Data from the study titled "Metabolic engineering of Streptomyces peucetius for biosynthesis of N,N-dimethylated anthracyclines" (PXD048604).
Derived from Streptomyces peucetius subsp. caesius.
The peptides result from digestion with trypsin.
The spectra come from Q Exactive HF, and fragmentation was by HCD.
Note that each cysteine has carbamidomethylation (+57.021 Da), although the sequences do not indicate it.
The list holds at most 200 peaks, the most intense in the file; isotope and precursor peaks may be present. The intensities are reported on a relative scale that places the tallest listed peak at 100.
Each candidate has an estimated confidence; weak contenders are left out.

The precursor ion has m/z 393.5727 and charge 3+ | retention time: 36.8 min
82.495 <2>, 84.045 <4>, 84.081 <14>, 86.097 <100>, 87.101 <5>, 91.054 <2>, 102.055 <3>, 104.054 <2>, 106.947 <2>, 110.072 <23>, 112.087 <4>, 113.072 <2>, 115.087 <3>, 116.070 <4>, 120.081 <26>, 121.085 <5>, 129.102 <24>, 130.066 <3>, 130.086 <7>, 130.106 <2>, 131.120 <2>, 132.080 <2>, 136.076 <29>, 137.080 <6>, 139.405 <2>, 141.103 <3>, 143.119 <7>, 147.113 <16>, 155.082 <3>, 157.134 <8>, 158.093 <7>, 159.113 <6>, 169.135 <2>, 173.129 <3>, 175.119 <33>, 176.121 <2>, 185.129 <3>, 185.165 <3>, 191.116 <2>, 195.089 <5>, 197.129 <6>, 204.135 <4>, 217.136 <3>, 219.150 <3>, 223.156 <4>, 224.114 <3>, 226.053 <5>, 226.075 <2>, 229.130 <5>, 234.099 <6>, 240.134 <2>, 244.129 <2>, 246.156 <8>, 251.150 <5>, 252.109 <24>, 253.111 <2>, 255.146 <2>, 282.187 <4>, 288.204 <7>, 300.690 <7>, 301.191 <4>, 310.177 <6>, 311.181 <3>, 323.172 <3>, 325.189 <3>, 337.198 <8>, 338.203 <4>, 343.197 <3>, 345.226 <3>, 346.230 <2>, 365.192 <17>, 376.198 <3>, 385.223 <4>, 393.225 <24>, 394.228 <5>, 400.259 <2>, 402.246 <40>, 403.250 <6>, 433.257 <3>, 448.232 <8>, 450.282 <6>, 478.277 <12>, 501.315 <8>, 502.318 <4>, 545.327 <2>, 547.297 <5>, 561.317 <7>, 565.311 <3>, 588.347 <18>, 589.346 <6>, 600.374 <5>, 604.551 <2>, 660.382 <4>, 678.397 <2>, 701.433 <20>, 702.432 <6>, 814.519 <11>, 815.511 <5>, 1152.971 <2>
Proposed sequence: IGGHLLSVGVAR
Match probability: 99%
PTMs: none
Elemental formula: C52H91N17O14
Calculated mass: 1177.6931 Da
Explained intensity: 55%
Bond coverage: 8 of 11
Precursor neutral mass: 1177.696 Da
Fragment matches: y1 = 175.119, y2 = 246.156, y3 = 345.226, y4 = 402.246, y5 = 501.315, y6 = 588.347, y7 = 701.433, y8 = 814.519, b4 = 365.192, b5 = 478.277, b7 = 678.397, y1-NH3 = 158.093, y2-NH3 = 229.130, y4-NH3 = 385.223, b7-H2O = 660.382, a2 = 143.119, a4 = 337.198, a5 = 450.282, int GH = 195.089, int HL-CO = 223.156, int SVG = 244.129, int HL = 251.150, int GGH = 252.109, int SVGV = 343.197, immonium L/I = 86.097, immonium H = 110.072, immonium R-NH3 = 112.087, immonium L/I isotope = 87.101, y1 isotope = 176.121, int GGH isotope = 253.111, a4 isotope = 338.203, y4 isotope = 403.250, y5 isotope = 502.318, y6 isotope = 589.346, y7 isotope = 702.432